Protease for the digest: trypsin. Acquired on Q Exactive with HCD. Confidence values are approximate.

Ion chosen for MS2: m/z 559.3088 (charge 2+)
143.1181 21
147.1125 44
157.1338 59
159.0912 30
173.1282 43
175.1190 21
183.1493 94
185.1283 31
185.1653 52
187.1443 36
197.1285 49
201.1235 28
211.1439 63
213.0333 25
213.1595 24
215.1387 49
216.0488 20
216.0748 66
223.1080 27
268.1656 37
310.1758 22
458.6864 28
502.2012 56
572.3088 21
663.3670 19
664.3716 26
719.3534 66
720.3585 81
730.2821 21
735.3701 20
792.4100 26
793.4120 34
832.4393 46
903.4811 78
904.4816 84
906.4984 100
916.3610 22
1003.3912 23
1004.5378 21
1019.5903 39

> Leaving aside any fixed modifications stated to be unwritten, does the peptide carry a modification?
No, there is none to report.

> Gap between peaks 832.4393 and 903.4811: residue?
The separation is 71.0418, consistent with alanine (A) at residue mass 71.0371.

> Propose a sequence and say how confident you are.
- LTALSLENEK (confidence 0.99)

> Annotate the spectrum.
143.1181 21 unknown
147.1125 44 y1
157.1338 59 unknown
159.0912 30 unknown
173.1282 43 unknown
175.1190 21 unknown
183.1493 94 unknown
185.1283 31 unknown
185.1653 52 unknown
187.1443 36 a2
197.1285 49 b2-H2O
201.1235 28 unknown
211.1439 63 unknown
213.0333 25 unknown
213.1595 24 unknown
215.1387 49 b2
216.0488 20 unknown
216.0748 66 unknown
223.1080 27 unknown
268.1656 37 b3-H2O
310.1758 22 unknown
458.6864 28 unknown
502.2012 56 unknown
572.3088 21 unknown
663.3670 19 unknown
664.3716 26 unknown
719.3534 66 y6
720.3585 81 unknown
730.2821 21 unknown
735.3701 20 unknown
792.4100 26 unknown
793.4120 34 unknown
832.4393 46 y7
903.4811 78 y8
904.4816 84 y8 isotope
906.4984 100 unknown
916.3610 22 unknown
1003.3912 23 unknown
1004.5378 21 unknown
1019.5903 39 unknown

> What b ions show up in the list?
b2.

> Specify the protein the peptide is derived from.
Optineurin (OPTN, Q3ZC32), residues 97 to 106.